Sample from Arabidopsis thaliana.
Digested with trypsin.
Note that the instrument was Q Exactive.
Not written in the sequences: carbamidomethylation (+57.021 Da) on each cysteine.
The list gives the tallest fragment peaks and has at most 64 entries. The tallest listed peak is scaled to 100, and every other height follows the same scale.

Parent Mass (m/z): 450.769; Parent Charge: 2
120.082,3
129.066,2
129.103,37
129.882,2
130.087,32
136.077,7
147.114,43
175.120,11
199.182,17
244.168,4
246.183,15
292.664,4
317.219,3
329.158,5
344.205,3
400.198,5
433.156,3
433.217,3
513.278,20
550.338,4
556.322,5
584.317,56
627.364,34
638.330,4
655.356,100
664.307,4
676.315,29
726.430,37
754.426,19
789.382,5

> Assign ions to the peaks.
y1-18 = 129.10 | y1-17 = 130.09 | y1 = 147.11 | y2 = 246.18 | b6(2+) = 292.66 | y3 = 317.22 | b3 = 329.16 | y7(2+) = 344.21 | b4 = 400.20 | b5 = 513.28 | a6 = 556.32 | b6 = 584.32 | a7 = 627.36 | b7-17 = 638.33 | b7 = 655.36 | y8-18 = 726.43 | b8 = 754.43

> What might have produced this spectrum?
RGDALAAVK - 99%

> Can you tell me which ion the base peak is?
m/z 655.356 is b7: the first 7 residues (RGDALAA), charge 1+.